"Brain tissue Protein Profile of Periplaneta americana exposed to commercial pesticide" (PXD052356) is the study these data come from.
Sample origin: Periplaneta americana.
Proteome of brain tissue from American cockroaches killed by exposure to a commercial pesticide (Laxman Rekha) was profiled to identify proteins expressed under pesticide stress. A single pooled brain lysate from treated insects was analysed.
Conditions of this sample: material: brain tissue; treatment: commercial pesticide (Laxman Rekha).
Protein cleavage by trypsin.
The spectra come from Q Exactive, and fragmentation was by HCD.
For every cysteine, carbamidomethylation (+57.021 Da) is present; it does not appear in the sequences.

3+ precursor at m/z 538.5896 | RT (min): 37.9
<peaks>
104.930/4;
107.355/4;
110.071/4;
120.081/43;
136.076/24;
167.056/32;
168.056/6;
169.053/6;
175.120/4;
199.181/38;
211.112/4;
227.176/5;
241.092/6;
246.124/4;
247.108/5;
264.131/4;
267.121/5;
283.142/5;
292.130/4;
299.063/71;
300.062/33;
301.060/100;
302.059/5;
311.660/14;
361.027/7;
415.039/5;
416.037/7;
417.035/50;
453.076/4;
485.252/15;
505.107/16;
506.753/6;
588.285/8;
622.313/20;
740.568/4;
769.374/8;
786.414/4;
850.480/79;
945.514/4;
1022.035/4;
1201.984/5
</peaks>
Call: QYFYGSVFHFYR
Confidence in the match: high, 95%
Could also be: n/a
Calculated monoisotopic mass: 1612.7463 Da
Precursor mass error: +0.4 ppm
Precursor neutral mass: 1612.747 Da
Termini: one end was not made by the enzyme
Stretches of unproven order: Q1-Y2, G5-V7, F10-Y11
Ions assigned: imm(H) at 110.071, imm(F) at 120.081, imm(Y) at 136.076, y1 at 175.120, a2 at 264.131, b2 at 292.130, y4(2+) at 311.660, y3 at 485.252, y8(2+) at 506.753, y9(2+) at 588.285, y4 at 622.313, y5 at 769.374